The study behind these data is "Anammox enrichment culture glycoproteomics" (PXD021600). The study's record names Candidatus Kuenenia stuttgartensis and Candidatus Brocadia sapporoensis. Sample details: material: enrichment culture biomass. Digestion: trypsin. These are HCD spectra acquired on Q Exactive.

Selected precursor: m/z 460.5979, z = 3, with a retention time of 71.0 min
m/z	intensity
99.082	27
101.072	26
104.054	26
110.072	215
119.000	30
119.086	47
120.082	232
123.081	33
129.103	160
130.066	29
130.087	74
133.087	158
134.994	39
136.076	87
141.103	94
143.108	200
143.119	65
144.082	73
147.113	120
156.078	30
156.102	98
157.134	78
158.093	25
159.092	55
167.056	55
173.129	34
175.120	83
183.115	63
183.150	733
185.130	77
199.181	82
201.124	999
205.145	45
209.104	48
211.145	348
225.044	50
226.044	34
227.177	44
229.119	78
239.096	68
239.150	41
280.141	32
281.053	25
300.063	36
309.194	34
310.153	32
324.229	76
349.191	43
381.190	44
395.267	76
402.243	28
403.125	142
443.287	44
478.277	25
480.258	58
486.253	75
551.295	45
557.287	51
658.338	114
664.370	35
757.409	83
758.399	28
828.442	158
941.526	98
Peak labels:
147.113  y1 +K
349.191  y3 +AM
486.253  y4 +H
557.287  y5 +A
658.338  y6 +T
757.409  y7 +V
828.442  y8 +A
941.526  y9 +I
229.119  b2 +DI
129.103  y1-H2O
130.087  y1-NH3
201.124  a2
280.141  internal AHA
310.153  internal TAH
324.229  internal IPI
381.190  internal TAHA
395.267  internal PIIA
104.054  imm M
110.072  imm H
Candidate: DIPIIAVTAHAMK
P(correct): 99%
Molecular formula: C62H106N16O17S; Monoisotopic mass: 1378.7643 Da; Error: +5.5 ppm; Backbone bonds with an ion: 9 of 12; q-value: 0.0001; Protein match: Polar-differentiation response regulator DivK (divK, Q1PXZ8); Location: 77-89; Organism: Kuenenia stuttgartiensis; Observed mass: 1378.772 Da